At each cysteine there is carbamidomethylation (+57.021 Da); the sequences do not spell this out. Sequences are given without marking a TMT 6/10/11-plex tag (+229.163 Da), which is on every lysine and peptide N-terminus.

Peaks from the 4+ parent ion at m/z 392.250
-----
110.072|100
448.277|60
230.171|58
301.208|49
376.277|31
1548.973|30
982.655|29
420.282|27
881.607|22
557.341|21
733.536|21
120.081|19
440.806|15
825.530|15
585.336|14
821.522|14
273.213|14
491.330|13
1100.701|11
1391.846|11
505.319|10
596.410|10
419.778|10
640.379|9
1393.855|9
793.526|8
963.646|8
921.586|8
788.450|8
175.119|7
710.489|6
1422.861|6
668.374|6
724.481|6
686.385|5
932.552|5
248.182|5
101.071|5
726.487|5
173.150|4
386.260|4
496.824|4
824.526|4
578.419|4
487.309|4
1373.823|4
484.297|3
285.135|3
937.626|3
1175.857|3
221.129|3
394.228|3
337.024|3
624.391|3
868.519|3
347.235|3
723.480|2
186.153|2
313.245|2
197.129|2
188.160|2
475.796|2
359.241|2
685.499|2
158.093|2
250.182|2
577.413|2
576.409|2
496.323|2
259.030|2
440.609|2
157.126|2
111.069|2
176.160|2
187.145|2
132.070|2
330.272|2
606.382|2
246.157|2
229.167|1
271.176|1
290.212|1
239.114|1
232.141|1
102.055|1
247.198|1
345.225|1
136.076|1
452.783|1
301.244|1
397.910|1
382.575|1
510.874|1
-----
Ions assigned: y1 +K = 376.277, y2 +K = 733.536, y3^2 +F = 440.806, y4^2 +T = 491.330, b1 +A = 301.208, b2 +F = 448.277, b3 +H = 585.336, b4 +T = 686.385, y4-H2O = 963.646, y5-H2O = 1100.701, y6-H2O^2 = 624.391, b4-H2O = 668.374, a1 = 273.213, a2 = 420.282, a3 = 557.341, internal-HT = 239.114, internal-FH = 285.135, internal-TFK = 606.382, imm. H = 110.072, imm. F = 120.081, whole tag = 230.171
Ranked matches:
1) AFHTFKK 99%
Mods: only the fixed ones; Monoisotopic mass: 1564.9698 Da; Matched intensity: 58%; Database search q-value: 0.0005; Order not fixed by the main ion series: none

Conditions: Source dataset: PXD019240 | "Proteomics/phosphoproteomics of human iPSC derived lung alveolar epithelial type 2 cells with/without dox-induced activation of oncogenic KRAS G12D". Taxon: Homo sapiens. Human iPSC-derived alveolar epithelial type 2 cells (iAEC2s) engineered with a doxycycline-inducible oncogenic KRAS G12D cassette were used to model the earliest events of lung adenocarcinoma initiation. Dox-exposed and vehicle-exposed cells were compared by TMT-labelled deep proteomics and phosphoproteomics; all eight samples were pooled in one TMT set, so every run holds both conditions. The sample: strain: iPSC line with NKX2-1 GFP and SFTPC tdTomato reporters; material: iPSC-derived alveolar epithelial type 2 cells; genotype: doxycycline-inducible KRAS G12D in AAVS1; extract: whole proteome; tmt mix: doxycycline vs vehicle. The proteins had been digested by trypsin. Tandem mass spectra were obtained on Q Exactive HF-X. Charge deconvolution was applied to those fragments whose charge was readable.